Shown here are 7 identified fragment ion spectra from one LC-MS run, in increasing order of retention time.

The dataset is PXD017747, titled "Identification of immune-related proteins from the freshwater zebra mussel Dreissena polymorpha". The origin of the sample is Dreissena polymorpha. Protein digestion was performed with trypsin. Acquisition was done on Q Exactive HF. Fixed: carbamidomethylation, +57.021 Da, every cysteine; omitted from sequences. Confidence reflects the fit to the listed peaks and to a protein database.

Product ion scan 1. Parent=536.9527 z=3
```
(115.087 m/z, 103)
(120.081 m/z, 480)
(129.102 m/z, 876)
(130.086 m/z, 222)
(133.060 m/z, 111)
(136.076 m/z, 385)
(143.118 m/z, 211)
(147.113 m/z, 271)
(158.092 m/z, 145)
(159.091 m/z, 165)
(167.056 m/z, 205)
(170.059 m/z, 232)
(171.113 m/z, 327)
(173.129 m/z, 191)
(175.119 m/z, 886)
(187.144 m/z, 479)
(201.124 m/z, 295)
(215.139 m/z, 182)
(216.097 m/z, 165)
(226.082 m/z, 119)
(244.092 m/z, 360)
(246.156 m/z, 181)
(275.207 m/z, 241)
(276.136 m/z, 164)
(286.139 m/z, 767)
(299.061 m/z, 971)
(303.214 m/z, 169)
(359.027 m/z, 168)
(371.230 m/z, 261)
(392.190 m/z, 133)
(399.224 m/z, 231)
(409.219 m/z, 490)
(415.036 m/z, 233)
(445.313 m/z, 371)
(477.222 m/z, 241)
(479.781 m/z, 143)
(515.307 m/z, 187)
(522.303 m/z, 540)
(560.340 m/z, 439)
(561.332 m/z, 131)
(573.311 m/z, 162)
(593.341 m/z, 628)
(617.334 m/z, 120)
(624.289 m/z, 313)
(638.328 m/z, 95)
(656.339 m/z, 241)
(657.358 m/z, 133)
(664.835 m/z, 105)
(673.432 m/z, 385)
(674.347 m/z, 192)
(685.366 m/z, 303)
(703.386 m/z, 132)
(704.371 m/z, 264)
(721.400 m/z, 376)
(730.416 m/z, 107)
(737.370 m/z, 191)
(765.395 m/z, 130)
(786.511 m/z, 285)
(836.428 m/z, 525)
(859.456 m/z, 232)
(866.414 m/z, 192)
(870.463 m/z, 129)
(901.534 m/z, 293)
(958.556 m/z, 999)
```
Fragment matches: 175.119 is y1; 246.156 is y2; 409.219 is y3; 522.303 is y4; 593.341 is y5; 721.400 is y6; 836.428 is y7; 276.136 is b2; 573.311 is b5; 158.092 is y1-NH3; 392.190 is y3-NH3; 704.371 is y6-NH3; 656.339 is b6-H2O; 136.076 is imm. Y
Candidates:
#1 M(ox)KSPLTVDQALYAR, firm
Further peaks fit a co-eluting peptide: IGDLIDGLKK (2+), giving 147.113 is y1; 171.113 is b2; 275.207 is y2; 286.139 is b3; 399.224 is b4; 445.313 is y4; 560.340 is y5; 786.511 is y7; 901.534 is y8; 958.556 is y9

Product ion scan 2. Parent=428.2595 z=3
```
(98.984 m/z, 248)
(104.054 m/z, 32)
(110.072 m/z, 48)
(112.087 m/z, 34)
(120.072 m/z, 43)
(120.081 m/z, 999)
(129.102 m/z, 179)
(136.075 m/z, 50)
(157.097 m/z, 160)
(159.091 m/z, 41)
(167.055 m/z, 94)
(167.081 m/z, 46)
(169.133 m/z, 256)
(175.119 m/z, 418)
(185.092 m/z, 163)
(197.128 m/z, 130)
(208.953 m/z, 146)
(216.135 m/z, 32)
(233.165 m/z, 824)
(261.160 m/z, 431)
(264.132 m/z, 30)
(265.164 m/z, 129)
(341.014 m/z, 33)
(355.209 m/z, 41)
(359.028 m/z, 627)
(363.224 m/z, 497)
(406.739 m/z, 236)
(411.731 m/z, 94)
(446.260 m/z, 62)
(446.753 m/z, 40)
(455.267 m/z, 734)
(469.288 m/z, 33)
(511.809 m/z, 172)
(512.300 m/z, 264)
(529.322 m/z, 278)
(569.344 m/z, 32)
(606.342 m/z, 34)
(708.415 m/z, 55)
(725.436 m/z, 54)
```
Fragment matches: 175.119 is y1; 529.322 is y4; 265.164 is y4++; 725.436 is y6; 363.224 is y6++; 406.739 is y7++; 455.267 is y8++; 511.809 is y9++; 261.160 is b2; 708.415 is y6-NH3; 446.260 is y8-H2O++; 446.753 is y8-NH3++; 233.165 is a2; 157.097 is int PS-CO; 167.081 is int PS-H2O; 169.133 is int PV-CO; 185.092 is int PS; 197.128 is int PV; 355.209 is int PTR; 112.087 is imm. R-NH3; 120.081 is imm. F
Candidates:
#1 FLIPSPVPTRR, firm

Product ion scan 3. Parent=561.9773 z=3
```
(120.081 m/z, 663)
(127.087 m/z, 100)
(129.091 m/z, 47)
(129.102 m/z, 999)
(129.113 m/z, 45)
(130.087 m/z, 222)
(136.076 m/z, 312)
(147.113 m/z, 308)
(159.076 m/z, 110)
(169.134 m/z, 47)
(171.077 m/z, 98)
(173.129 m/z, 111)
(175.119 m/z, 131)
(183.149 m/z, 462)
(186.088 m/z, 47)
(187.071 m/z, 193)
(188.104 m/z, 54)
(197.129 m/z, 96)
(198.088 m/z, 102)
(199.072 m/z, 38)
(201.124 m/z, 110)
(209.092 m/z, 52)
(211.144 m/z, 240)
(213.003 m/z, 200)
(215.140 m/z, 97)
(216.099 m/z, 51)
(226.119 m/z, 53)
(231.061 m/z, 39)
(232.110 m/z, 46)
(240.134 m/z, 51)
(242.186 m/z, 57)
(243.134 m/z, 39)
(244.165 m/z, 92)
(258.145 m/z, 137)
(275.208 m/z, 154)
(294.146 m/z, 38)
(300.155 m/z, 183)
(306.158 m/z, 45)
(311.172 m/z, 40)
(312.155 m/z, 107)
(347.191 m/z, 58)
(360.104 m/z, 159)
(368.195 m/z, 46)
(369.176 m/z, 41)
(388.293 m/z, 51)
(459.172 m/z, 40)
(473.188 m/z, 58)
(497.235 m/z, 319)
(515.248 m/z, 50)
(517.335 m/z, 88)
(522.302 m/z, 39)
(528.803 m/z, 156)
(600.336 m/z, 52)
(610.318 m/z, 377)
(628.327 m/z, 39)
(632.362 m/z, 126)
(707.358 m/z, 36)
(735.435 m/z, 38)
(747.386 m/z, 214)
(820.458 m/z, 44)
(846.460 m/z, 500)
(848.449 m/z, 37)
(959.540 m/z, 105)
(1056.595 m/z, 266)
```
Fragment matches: 147.113 is y1; 275.208 is y2; 388.293 is y3; 517.335 is y4; 632.362 is y5; 747.386 is y6; 846.460 is y7; 959.540 is y8; 1056.595 is y9; 528.803 is y9++; 216.099 is b2; 515.248 is b5; 628.327 is b6; 129.102 is y1-H2O; 130.087 is y1-NH3; 198.088 is b2-H2O; 199.072 is b2-NH3; 311.172 is b3-H2O; 312.155 is b3-NH3; 368.195 is b4-H2O; 369.176 is b4-NH3; 497.235 is b5-H2O; 610.318 is b6-H2O; 820.458 is b8-H2O; 188.104 is a2; 600.336 is a6; 240.134 is int SLG-H2O; 258.145 is int SLG; 300.155 is int LGE; 360.104 is int DDE; 459.172 is int VDDE; 473.188 is int DDEL
Candidates:
#1 QSLGELPIVDDELKK, firm

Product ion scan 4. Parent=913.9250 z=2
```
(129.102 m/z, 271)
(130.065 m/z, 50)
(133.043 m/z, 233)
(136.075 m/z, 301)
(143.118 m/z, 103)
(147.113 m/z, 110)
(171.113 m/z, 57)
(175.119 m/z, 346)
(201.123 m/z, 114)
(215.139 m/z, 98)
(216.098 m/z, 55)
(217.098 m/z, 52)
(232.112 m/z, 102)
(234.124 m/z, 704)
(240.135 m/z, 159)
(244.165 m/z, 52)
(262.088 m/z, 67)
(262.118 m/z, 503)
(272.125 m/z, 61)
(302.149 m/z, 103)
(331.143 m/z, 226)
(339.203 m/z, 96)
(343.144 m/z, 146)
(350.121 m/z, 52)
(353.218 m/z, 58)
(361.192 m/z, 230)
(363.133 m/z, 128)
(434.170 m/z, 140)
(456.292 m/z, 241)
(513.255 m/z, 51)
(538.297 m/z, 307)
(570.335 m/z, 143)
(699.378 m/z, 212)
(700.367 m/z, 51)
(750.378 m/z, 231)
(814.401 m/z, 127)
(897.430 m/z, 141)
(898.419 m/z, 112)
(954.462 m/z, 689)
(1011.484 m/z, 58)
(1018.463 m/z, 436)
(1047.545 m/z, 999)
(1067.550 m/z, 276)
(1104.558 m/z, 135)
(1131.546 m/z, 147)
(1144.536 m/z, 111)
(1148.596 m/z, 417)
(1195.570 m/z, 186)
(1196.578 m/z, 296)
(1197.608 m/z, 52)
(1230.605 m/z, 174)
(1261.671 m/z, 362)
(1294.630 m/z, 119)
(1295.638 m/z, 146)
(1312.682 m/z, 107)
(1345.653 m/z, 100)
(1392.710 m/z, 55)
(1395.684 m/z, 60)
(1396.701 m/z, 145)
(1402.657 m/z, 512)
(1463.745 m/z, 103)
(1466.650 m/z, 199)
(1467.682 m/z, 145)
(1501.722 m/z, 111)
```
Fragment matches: 175.119 is y1; 456.292 is y4; 570.335 is y5; 699.378 is y6; 814.401 is y7; 1018.463 is y9; 1131.546 is y10; 1466.650 is y13; 262.118 is b2; 361.192 is b3; 954.462 is y9-CH4SO; 1067.550 is y10-CH4SO; 1230.605 is y11-CH4SO; 1402.657 is y13-CH4SO; 1501.722 is y14-CH4SO; 234.124 is a2; 272.125 is int VGD; 136.075 is imm. Y
Candidates:
#1 NFVGDYIGM(ox)DENPALR, firm
Further peaks fit a co-eluting peptide: TNM(ox)AMLTPSIPDYTVR (2+), giving 216.098 is b2; 363.133 is b3; 434.170 is b4; 538.297 is y4; 750.378 is y6; 1047.545 is y9; 1148.596 is y10; 1261.671 is y11; 1392.710 is y12; 1463.745 is y13

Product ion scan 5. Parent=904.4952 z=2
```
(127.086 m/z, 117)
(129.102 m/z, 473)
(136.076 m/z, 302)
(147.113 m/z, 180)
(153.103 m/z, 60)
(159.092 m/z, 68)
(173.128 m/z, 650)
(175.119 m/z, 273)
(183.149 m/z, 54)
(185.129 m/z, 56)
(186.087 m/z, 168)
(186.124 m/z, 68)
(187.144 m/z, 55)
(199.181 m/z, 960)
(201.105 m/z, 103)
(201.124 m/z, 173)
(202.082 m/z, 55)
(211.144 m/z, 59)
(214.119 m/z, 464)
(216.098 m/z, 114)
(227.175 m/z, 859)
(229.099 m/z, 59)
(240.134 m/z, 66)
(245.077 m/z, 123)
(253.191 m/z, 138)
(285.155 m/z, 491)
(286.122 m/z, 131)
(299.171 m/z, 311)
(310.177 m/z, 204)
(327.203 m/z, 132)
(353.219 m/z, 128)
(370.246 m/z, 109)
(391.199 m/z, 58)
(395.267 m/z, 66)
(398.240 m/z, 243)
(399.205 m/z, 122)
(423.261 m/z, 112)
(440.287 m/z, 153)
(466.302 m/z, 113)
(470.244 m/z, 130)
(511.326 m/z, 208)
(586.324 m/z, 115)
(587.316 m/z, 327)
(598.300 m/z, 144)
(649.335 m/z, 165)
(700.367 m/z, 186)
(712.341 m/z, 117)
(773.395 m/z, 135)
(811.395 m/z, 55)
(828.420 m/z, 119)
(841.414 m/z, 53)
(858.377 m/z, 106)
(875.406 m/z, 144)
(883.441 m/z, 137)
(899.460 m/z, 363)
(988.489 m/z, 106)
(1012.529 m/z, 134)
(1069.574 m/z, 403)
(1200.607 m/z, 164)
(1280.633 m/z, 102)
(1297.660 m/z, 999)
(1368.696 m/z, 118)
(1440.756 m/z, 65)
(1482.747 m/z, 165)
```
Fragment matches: 147.113 is y1; 310.177 is y2; 423.261 is y3; 586.324 is y4; 700.367 is y5; 828.420 is y6; 899.460 is y7; 1069.574 is y9; 1200.607 is y10; 1297.660 is y11; 649.335 is y11++; 1368.696 is y12; 1482.747 is y13; 227.175 is b2; 440.287 is b4; 511.326 is b5; 129.102 is y1-H2O; 811.395 is y6-NH3; 1280.633 is y11-NH3; 199.181 is a2; 185.129 is int LA; 186.087 is int NA; 186.124 is int VN-CO; 201.105 is int PM-CO; 214.119 is int VN; 229.099 is int PM; 285.155 is int VNA; 286.122 is int PMG; 327.203 is int IVN; 391.199 is int NYL; 398.240 is int IVNA; 399.205 is int PMGL; 470.244 is int PMGLA; 598.300 is int PMGLAQ; 136.076 is imm. Y
Candidates:
#1 LIVNAPMGLAQNYLYK, firm

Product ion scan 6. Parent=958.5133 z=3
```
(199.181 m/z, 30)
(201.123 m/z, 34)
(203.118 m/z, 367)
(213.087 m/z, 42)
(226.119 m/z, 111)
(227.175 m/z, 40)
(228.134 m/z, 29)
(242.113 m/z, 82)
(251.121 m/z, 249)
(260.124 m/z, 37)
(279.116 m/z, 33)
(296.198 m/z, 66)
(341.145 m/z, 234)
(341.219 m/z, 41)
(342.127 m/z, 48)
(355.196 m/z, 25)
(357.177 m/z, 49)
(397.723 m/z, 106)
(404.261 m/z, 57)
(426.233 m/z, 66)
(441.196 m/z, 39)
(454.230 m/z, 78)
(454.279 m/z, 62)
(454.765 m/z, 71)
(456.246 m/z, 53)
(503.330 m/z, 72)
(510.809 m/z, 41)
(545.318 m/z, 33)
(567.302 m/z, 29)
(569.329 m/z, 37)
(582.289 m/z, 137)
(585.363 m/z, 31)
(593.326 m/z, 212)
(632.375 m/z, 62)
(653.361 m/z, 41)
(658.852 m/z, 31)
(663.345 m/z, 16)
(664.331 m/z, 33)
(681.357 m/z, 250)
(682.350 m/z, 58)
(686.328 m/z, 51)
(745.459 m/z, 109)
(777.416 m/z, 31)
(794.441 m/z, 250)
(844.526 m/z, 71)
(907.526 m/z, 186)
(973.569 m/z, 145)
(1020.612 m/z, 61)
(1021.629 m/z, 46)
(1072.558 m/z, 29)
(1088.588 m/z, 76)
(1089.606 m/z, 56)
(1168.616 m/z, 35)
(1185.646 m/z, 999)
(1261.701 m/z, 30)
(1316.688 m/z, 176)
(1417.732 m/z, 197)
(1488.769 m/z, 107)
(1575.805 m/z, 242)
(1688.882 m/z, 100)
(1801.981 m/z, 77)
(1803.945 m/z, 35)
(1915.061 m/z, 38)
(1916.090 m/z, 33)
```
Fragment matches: 404.261 is y3; 503.330 is y4; 632.375 is y5; 745.459 is y6; 844.526 is y7; 973.569 is y8; 1088.588 is y9; 593.326 is y10++; 1316.688 is y11; 658.852 is y11++; 1417.732 is y12; 1488.769 is y13; 1575.805 is y14; 1801.981 is y16; 1915.061 is y17; 279.116 is b2; 1072.558 is b9; 1185.646 is b10; 1688.882 is b15; 1168.616 is b10-NH3; 251.121 is a2; 199.181 is int IL-CO; 201.123 is int LS; 213.087 is int PD; 226.119 is int PQ; 227.175 is int IL; 228.134 is int QV; 242.113 is int SAT-H2O; 260.124 is int SAT; 341.145 is int PQD; 341.219 is int IQV; 342.127 is int PDE; 357.177 is int QDI; 441.196 is int PDEV; 454.230 is int PQDI; 456.246 is int DIQV; 582.289 is int PQDIQ; 681.357 is int PQDIQV
Candidates:
#1 FMPQDIQVILLSATMPDEVLEVTKR, firm

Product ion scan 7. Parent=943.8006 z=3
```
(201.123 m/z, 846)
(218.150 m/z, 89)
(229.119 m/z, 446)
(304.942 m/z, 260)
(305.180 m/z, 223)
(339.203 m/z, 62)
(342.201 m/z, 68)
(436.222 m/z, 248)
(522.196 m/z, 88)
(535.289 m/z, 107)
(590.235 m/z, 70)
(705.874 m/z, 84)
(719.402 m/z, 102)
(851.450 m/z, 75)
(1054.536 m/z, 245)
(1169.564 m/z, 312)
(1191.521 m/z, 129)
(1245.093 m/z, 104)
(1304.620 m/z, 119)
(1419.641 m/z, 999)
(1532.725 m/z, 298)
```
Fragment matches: 218.150 is y2; 305.180 is y3; 436.222 is y4; 535.289 is y5; 719.402 is y7; 1054.536 is y10; 1169.564 is y11; 705.874 is y13++; 229.119 is b2; 342.201 is b3; 1304.620 is b12; 1419.641 is b13; 1532.725 is b14; 201.123 is a2
Candidates:
#1 DILSSIDREMSGDLKDGFMALVMSAK, good